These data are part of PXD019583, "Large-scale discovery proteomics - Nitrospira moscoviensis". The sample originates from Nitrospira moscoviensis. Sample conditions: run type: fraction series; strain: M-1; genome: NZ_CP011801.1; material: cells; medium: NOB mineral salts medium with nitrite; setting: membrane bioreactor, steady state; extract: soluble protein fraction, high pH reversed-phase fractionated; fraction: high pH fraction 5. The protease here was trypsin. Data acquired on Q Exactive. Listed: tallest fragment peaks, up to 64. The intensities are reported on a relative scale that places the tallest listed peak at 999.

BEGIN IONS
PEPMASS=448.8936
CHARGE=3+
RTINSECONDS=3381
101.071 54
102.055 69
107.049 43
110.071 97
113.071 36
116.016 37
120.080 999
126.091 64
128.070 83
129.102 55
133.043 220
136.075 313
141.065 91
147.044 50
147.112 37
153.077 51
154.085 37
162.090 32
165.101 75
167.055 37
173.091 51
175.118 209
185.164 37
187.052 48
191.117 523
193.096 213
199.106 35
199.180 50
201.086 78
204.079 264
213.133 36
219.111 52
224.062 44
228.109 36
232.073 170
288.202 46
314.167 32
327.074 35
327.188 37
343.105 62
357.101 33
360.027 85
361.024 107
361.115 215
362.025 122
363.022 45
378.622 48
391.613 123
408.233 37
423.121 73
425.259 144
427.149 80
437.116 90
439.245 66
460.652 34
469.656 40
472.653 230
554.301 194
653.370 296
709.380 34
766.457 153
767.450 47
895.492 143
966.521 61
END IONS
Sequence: AFC[Carbamidomethyl]AEIVEHLR
Est. probability: 0.99
Next best: none close
Modifications: carbamidomethylation on C3 | Molecular formula: C59H93N17O17S | Calculated mass: 1343.6656 Da | Precursor mass error: -4.9 ppm | Backbone bonds with an ion: 9 of 10 | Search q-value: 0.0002 | Protein match: DNA polymerase III subunit gamma/tau (dnaX, A0A0K2G706) | Order not fixed by the main ion series: A1-F2
Labelled peaks:
mz,ion
102.055,immonium E
110.071,immonium H
120.080,immonium F
133.043,immonium C(cam)
173.091,internal AE-CO
175.118,y1
191.117,a2
201.086,internal AE
204.079,internal C[Carbamidomethyl]A-CO
213.133,y3^2
219.111,b2
232.073,internal C[Carbamidomethyl]A
288.202,y2
314.167,internal AEI
327.188,y5^2
343.105,internal C[Carbamidomethyl]AE-H2O
361.115,internal C[Carbamidomethyl]AE
408.233,y3-NH3
425.259,y3
439.245,y7-H2O^2
554.301,y4
653.370,y5
766.457,y6
895.492,y7
966.521,y8